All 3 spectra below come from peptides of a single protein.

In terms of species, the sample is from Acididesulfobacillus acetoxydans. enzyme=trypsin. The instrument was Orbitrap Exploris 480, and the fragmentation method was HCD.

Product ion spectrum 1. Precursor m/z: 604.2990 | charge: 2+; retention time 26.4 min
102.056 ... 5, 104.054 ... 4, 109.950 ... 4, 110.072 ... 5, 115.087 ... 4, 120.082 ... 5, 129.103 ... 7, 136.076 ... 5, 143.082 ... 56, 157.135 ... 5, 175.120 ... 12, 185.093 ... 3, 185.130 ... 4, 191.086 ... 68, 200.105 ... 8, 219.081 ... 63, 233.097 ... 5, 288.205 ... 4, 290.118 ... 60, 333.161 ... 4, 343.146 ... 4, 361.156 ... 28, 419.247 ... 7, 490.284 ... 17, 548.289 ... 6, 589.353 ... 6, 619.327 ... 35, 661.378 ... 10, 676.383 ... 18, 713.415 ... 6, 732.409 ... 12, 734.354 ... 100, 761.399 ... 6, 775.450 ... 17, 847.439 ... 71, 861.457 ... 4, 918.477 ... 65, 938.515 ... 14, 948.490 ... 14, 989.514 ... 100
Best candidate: SMAAIDEAMLR
P(correct): 0.99
Assigned peaks:
102.056 ... 5 "imm. E", 104.054 ... 4 "imm. M", 109.950 ... 4 "none", 110.072 ... 5 "none", 115.087 ... 4 "internal-AA-CO", 120.082 ... 5 "none", 129.103 ... 7 "none", 136.076 ... 5 "none", 143.082 ... 56 "internal-AA", 157.135 ... 5 "internal-AI-CO", 175.120 ... 12 "y1", 185.093 ... 3 "none", 185.130 ... 4 "internal-AI", 191.086 ... 68 "a2", 200.105 ... 8 "none", 219.081 ... 63 "b2", 233.097 ... 5 "none", 288.205 ... 4 "y2", 290.118 ... 60 "b3", 333.161 ... 4 "a4", 343.146 ... 4 "b4-H2O", 361.156 ... 28 "b4", 419.247 ... 7 "y3", 490.284 ... 17 "y4", 548.289 ... 6 "none", 589.353 ... 6 "none", 619.327 ... 35 "y5", 661.378 ... 10 "none", 676.383 ... 18 "none", 713.415 ... 6 "none", 732.409 ... 12 "none", 734.354 ... 100 "y6", 761.399 ... 6 "none", 775.450 ... 17 "none", 847.439 ... 71 "y7", 861.457 ... 4 "none", 918.477 ... 65 "y8", 938.515 ... 14 "none", 948.490 ... 14 "none", 989.514 ... 100 "y9"
Apparently also in the isolation window: EMSEALEIMR [z=2] - 548.289 is y4, 661.378 is y5, 732.409 is y6, 861.457 is y7, 948.490 is y8

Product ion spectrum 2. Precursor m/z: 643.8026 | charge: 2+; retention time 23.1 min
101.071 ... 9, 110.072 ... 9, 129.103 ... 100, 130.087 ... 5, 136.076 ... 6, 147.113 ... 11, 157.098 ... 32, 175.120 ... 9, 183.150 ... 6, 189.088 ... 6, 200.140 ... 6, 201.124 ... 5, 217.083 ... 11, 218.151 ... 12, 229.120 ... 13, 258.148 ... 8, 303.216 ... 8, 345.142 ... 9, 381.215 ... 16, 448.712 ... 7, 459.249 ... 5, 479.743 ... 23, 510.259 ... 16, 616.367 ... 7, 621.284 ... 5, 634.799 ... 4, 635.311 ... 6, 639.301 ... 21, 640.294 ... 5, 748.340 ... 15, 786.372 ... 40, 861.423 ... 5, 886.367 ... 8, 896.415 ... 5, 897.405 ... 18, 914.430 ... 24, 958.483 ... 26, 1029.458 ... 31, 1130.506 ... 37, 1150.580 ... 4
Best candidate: GVTDQFEEYAK
P(correct): 0.99
Assigned peaks:
101.071 ... 9 "imm. Q", 110.072 ... 9 "none", 129.103 ... 100 "a2", 130.087 ... 5 "y1-NH3", 136.076 ... 6 "imm. Y", 147.113 ... 11 "y1", 157.098 ... 32 "b2", 175.120 ... 9 "none", 183.150 ... 6 "none", 189.088 ... 6 "internal-TD-CO", 200.140 ... 6 "y2-H2O", 201.124 ... 5 "y2-NH3", 217.083 ... 11 "internal-TD", 218.151 ... 12 "y2", 229.120 ... 13 "none", 258.148 ... 8 "b3", 303.216 ... 8 "none", 345.142 ... 9 "internal-TDQ", 381.215 ... 16 "y3", 448.712 ... 7 "y7-H2O^2", 459.249 ... 5 "none", 479.743 ... 23 "none", 510.259 ... 16 "y4", 616.367 ... 7 "none", 621.284 ... 5 "none", 634.799 ... 4 "parent-H2O^2", 635.311 ... 6 "none", 639.301 ... 21 "y5", 640.294 ... 5 "none", 748.340 ... 15 "none", 786.372 ... 40 "y6", 861.423 ... 5 "none", 886.367 ... 8 "none", 896.415 ... 5 "y7-H2O", 897.405 ... 18 "y7-NH3", 914.430 ... 24 "y7", 958.483 ... 26 "none", 1029.458 ... 31 "y8", 1130.506 ... 37 "y9", 1150.580 ... 4 "none"

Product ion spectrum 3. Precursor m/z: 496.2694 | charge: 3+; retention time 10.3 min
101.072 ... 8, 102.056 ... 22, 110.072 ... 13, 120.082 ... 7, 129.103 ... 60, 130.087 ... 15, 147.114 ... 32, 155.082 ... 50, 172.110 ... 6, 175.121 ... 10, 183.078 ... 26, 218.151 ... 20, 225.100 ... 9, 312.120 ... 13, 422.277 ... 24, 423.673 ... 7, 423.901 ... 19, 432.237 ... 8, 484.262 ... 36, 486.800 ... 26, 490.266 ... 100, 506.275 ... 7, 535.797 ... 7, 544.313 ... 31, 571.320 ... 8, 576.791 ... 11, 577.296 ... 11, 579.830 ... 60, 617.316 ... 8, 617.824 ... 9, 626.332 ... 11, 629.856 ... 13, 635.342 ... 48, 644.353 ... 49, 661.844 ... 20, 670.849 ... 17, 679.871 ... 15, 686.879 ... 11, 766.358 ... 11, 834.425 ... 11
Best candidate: QAEADELREKVAK
P(correct): 0.99
Assigned peaks:
101.072 ... 8 "a1", 102.056 ... 22 "imm. E", 110.072 ... 13 "none", 120.082 ... 7 "none", 129.103 ... 60 "y1-H2O", 130.087 ... 15 "y1-NH3", 147.114 ... 32 "y1", 155.082 ... 50 "none", 172.110 ... 6 "a2", 175.121 ... 10 "none", 183.078 ... 26 "b2-NH3", 218.151 ... 20 "y2", 225.100 ... 9 "none", 312.120 ... 13 "b3-NH3", 422.277 ... 24 "y7^2", 423.673 ... 7 "none", 423.901 ... 19 "none", 432.237 ... 8 "none", 484.262 ... 36 "none", 486.800 ... 26 "y8^2", 490.266 ... 100 "parent-H2O^3", 506.275 ... 7 "none", 535.797 ... 7 "y9-NH3^2", 544.313 ... 31 "y9^2", 571.320 ... 8 "y10-NH3^2", 576.791 ... 11 "b10-H2O^2", 577.296 ... 11 "b10-H2O^2 isotope", 579.830 ... 60 "y10^2", 617.316 ... 8 "none", 617.824 ... 9 "none", 626.332 ... 11 "none", 629.856 ... 13 "none", 635.342 ... 48 "y11-H2O^2", 644.353 ... 49 "y11^2", 661.844 ... 20 "b12-H2O^2", 670.849 ... 17 "b12^2", 679.871 ... 15 "y12^2", 686.879 ... 11 "none", 766.358 ... 11 "none", 834.425 ... 11 "none"

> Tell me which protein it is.
Lon protease (lon, A0A8S0WDQ5).

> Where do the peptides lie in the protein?
SMAAIDEAMLR (32-42), GVTDQFEEYAK (130-140), QAEADELREKVAK (245-257).

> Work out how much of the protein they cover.
That is 35 of 804 residues, so 4%.